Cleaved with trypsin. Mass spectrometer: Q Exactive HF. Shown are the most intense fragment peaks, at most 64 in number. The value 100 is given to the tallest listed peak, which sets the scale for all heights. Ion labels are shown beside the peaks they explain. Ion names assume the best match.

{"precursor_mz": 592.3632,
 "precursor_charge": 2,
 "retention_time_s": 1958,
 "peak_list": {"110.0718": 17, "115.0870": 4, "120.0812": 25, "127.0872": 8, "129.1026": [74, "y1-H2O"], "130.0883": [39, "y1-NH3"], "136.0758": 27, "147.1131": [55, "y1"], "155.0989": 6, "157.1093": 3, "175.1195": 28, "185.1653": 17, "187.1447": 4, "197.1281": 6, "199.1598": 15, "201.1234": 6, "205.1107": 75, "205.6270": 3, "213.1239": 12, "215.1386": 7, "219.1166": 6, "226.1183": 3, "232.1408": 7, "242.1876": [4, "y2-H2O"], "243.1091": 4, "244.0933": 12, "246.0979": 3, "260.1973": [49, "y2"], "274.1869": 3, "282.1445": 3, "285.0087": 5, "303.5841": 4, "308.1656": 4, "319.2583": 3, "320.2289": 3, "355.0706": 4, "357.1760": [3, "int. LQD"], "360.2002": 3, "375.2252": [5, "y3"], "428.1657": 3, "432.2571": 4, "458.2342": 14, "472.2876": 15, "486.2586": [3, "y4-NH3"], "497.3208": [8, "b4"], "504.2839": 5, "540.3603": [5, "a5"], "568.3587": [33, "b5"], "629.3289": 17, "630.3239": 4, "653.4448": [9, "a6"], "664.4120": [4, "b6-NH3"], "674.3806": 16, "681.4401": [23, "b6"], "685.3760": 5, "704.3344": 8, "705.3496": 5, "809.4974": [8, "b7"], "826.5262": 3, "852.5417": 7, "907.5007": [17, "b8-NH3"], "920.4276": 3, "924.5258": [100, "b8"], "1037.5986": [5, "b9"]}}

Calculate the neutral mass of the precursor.
The expression (m/z − 1.00728) × 2 evaluates to 1182.712 Da.

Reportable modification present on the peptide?
Modifications to report: none.

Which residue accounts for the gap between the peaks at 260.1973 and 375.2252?
The residue matching the gap of 115.0279 is aspartate (D), residue mass 115.0269.

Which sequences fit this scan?
- RLINALQDLK (confidence 99%)

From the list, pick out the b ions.
b4, b5, b6, b7, b8 and b9.

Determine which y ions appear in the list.
y1, y2 and y3.